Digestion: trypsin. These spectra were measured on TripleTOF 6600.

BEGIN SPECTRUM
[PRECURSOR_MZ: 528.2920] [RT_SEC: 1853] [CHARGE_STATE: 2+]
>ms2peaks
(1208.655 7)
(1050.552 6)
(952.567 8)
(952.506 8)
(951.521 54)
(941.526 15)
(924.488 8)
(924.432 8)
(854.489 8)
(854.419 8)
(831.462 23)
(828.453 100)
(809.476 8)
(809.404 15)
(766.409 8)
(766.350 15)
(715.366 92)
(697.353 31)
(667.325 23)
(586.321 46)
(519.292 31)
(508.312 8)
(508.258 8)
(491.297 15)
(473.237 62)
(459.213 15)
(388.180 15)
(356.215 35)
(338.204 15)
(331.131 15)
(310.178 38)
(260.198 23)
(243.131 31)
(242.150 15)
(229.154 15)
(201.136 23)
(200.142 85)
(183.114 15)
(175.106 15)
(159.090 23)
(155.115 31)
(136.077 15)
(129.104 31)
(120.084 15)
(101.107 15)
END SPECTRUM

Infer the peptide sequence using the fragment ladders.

The precursor, m/z 528.2920 with charge state 2+, has neutral mass 1054.569 Da.

With water plus a proton (19.018) as the starting point, the y ladder from the C-terminus reads:
y2 310.178: +291.160 = maybe K + Y; order not shown
y3 473.237: +163.059 = Y
y4 586.321: +113.084 = L/I
y5 715.366: +129.045 = E
y6 828.453: +113.087 = L/I
y7 941.526: +113.073 = L/I
How far from the last y ion to MH+? 114.05 = N

Sequence with mass gaps: NLLELY(291.160 Da). Read L as L or I.

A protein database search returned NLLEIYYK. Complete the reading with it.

291.160 = YK (calculated 291.158)
Its calculated mass is 1054.570 Da, and the precursor gives 1054.569.

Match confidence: 99%
Peaks accounted for:
mz,ion
101.107,K immonium
136.077,Y immonium
200.142,a2
243.131,int(LE)
310.178,y2
338.204,int(LLE-H2O)
356.215,int(LLE)
473.237,y3
519.292,prec-H2O^2
586.321,y4
697.353,y5-H2O
715.366,y5
828.453,y6
941.526,y7